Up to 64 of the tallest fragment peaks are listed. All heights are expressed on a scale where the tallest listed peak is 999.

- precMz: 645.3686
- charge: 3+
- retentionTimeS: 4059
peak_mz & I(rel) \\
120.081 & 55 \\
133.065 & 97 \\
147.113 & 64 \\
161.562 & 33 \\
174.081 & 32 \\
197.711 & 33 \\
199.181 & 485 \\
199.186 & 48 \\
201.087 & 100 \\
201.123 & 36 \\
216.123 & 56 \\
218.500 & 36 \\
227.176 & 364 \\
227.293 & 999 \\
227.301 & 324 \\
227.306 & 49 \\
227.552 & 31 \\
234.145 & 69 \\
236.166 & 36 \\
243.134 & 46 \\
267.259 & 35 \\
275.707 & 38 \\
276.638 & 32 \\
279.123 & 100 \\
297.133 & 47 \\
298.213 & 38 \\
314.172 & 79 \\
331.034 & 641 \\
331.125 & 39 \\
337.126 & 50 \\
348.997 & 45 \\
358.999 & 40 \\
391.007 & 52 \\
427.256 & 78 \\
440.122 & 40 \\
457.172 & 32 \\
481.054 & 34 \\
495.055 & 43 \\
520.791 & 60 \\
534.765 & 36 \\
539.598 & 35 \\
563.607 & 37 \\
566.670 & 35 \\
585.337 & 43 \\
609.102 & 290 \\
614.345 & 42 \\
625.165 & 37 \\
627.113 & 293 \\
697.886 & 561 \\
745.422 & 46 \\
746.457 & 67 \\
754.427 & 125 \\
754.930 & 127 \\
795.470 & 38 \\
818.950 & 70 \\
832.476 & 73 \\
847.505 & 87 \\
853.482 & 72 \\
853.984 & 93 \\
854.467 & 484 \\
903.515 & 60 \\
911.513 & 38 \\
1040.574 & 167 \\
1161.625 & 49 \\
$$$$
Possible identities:
1. LLAELPASVHALTGVDLSK (confidence 99%)
Theoretical neutral mass: 1933.0884 Da
Cleavages seen: 9 of 18
Protein: Flotillin-2 (FLOT2, Q14254)
Residues: 398-416
Species: Homo sapiens
Neutral mass: 1933.084 Da
Identified fragments:
147.113,y1
199.181,a2
227.176,b2
234.145,y2
298.213,b3
314.172,int(LAE)
427.256,b4
520.791,y10²⁺
697.886,y14²⁺
745.422,y15-H2O²⁺
754.427,y15²⁺
754.930,y15²⁺ isotope
818.950,y16²⁺
832.476,y8
854.467,y17²⁺
903.515,y9
1040.574,y10

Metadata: Species of origin: Homo sapiens. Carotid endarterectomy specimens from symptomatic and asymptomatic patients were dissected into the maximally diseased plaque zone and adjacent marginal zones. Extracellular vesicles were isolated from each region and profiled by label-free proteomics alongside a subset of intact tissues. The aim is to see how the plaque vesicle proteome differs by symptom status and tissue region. Cleavage enzyme: trypsin. Precursors were fragmented using HCD; instrument: Orbitrap Exploris 480.